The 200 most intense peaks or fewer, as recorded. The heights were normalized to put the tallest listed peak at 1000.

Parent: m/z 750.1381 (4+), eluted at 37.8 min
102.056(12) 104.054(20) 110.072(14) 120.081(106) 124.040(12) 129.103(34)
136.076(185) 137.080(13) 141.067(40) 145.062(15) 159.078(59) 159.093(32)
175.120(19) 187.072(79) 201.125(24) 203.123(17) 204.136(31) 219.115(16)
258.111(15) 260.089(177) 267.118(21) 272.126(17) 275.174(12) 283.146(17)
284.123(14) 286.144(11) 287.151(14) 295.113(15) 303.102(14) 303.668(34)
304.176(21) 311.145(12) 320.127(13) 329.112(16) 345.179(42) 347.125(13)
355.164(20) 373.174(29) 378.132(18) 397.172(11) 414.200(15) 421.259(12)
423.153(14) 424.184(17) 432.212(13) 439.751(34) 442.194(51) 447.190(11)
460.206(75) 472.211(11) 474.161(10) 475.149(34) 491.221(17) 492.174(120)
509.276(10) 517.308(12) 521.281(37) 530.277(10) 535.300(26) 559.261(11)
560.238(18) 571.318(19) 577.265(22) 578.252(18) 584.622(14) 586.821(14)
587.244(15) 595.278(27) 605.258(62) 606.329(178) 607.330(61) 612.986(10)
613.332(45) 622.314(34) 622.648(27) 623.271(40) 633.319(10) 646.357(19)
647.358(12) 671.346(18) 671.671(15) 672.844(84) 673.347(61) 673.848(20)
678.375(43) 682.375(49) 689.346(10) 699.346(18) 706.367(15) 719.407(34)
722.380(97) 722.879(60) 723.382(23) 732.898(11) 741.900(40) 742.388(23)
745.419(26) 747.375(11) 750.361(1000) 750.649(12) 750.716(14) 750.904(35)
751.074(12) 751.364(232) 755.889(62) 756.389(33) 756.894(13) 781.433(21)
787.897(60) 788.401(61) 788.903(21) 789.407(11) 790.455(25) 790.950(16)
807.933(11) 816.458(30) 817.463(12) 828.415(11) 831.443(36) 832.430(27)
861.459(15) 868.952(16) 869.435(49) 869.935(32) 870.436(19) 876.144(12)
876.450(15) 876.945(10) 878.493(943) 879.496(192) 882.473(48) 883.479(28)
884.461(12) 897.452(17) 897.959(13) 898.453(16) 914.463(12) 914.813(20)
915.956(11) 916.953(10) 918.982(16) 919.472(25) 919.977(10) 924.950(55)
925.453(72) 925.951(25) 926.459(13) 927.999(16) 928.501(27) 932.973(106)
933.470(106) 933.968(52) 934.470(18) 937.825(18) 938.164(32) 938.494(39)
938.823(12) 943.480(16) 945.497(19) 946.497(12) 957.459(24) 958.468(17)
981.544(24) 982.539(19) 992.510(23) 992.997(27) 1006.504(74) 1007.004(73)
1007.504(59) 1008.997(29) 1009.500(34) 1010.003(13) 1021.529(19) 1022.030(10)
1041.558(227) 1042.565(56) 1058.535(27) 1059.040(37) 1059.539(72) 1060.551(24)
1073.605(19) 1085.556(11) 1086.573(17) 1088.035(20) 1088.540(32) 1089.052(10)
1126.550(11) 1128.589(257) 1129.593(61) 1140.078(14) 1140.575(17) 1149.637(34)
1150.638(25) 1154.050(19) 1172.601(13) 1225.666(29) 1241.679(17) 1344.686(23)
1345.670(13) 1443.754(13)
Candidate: GEADVDKLEWGALNVHNPAVYLPSFAGK (strong, 90%)
Modified residues: none
Precursor mass error: +6.7 ppm
Share of listed intensity explained: 20%
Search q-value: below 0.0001
Protein match: 4Fe-4S dicluster domain-containing protein (C3Y92_00575, A0A4V0YQC4)
Location: 40-67
Neutral mass: 2996.523 Da
Residues whose order the peaks leave open: G1-E2, D4-V5, D6-L8, G11-N17, P18-A19, S24-F25, G27-K28
Matched peaks:
  102.056 E immonium
  110.072 H immonium
  120.081 F immonium
  129.103 y1-H2O+
  136.076 Y immonium
  137.080 Y immonium iso1
  159.078 a2+
  159.093 W immonium
  187.072 b2+
  204.136 y2+
  258.111 b3+
  275.174 y3+
  286.144 internal ADV
  303.668 y6++
  472.211 b5+
  509.276 y5+
  606.329 y6+
  607.330 y6+ iso1
  719.407 y7+
  741.900 y14-NH3++
  828.415 b8+
  882.473 y8+
  883.479 y8+ iso1
  915.956 b17-H2O++
  924.950 b17++
  925.453 b17++ iso1
  925.951 b17++ iso2
  926.459 b17++ iso3
  927.999 y18++
  928.501 y18++ iso1
  937.825 y26+++
  938.164 y26+++ iso1
  938.494 y26+++ iso2
  938.823 y26+++ iso3
  957.459 b9+
  958.468 b9+ iso1
  981.544 y9+
  1008.997 b19++
  1009.500 b19++ iso1
  1010.003 b19++ iso2
  1058.535 b20++
  1059.040 b20++ iso1
  1059.539 b20++ iso2
  1085.556 y20++
  1149.637 y11+
  1150.638 y11+ iso1
Looks chimeric with: SGDLSYPVFNFVR, charge 2, m/z 750.88; its peaks: b2+ 145.062, y1+ 175.120, b3+ 260.089, b4+ 373.174, y3+ 421.259, b5+ 460.206, y4+ 535.300, b6+ 623.271, y5+ 682.375, y7+ 878.493, y8+ 1041.558, y9+ 1128.589, y10+ 1241.679

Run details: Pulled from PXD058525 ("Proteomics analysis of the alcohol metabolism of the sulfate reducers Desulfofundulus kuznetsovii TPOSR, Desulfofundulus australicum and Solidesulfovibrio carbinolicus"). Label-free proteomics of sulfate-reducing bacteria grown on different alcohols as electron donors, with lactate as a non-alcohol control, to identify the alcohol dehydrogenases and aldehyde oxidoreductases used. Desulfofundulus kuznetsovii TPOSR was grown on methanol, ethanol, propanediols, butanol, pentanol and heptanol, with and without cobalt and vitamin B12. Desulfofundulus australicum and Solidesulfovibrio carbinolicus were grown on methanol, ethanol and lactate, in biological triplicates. Sample details: material: cells; genotype: wild type; treatment: electron donor: ethanol; dose: 20 mM; medium: sulfate basal medium with cobalt and vitamin B12; time: mid-exponential phase. The protease used was trypsin. MS2 spectra: HCD, acquired on Orbitrap Exploris 480.